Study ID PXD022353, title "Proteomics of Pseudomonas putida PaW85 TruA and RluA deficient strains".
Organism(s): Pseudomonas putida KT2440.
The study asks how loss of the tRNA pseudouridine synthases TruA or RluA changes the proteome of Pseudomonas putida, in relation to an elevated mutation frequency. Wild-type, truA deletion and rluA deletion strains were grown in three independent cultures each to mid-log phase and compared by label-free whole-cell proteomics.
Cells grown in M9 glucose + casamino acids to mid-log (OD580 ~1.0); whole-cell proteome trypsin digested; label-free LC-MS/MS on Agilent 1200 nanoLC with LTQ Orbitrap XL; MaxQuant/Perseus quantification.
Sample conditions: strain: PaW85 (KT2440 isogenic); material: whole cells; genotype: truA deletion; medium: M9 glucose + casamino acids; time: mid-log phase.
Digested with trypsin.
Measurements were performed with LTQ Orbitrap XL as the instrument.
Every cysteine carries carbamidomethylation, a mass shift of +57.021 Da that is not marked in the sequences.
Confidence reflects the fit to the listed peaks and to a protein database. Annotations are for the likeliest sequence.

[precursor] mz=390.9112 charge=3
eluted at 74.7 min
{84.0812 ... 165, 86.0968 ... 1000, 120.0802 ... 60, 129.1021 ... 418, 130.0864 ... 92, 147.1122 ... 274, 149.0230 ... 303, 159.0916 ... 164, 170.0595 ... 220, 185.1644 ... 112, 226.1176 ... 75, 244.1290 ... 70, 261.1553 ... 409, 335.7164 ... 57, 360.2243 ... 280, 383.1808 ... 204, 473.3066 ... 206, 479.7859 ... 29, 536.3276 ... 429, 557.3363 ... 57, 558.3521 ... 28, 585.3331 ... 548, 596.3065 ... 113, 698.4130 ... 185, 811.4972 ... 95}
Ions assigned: Imm-K-NH3 at 84.0812, Imm-L/I at 86.0968, y1-H2O at 129.1021, y1-NH3 at 130.0864, y1 at 147.1122, a2 at 185.1644, y2-NH3 at 244.1290, y2 at 261.1553, y3 at 360.2243, y4 at 473.3066, y8(2+) at 479.7859, y9(2+) at 536.3276, a5 at 557.3363, b5 at 585.3331, b6 at 698.4130, b7 at 811.4972
Candidate sequences:
1) VLRSEILVNK [high, 99%]
PTMs: none; Formula: C52H95N15O15; Monoisotopic mass: 1169.7132 Da; Mass error: -1.2 ppm; Protein: Peptide methionine sulfoxide reductase MsrA (msrA, Q88QZ8); Organism: Pseudomonas putida